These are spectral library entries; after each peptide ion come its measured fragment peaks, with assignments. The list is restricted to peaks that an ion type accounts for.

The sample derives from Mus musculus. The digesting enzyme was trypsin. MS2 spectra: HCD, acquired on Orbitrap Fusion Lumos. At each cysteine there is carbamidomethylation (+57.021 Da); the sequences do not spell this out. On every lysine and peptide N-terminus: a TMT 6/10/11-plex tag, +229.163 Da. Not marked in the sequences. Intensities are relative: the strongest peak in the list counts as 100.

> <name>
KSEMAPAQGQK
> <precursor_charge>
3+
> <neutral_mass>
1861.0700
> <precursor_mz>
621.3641
1275.66	12 (y10)
1173.67	12 (b7)
1145.67	10 (a7)
1005.58	67 (b5)
977.58	25 (a5)
934.54	45 (b4)
928.54	11 (y7)
906.55	18 (a4)
857.50	95 (y6)
803.50	37 (b3)
760.45	48 (y5)
689.41	47 (y4)
672.39	21 (y4-NH3)
651.37	18 (b8^2)
615.69	17 (parent-NH3^3)
587.43	12 (b1)
587.34	21 (b7^2)
561.36	97 (y3)
551.82	28 (b6^2)
504.33	18 (y2)
503.29	100 (b5^2)
467.78	93 (b4^2)
429.26	23 (y6^2)
402.25	82 (b3^2)
376.28	56 (y1)
297.16	10 (int PAQ)
230.17	58 (intact tag)
Posterior probability: 0.99

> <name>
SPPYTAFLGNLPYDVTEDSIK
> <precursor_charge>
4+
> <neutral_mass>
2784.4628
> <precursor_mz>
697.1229
994.53	18 (b7 13C)
993.52	17 (b7)
921.51	22 (y6)
846.46	54 (b6)
820.46	14 (y5)
775.42	23 (b5)
757.41	18 (b5-H2O)
691.42	27 (y4)
674.37	23 (b4)
576.39	35 (y3)
489.36	22 (y2)
376.28	100 (y1)
376.15	47 (int PYD)
317.20	14 (b1)
285.16	9 (int LGN)
230.17	25 (intact tag)
120.08	45 (imm F)
Posterior probability: 0.99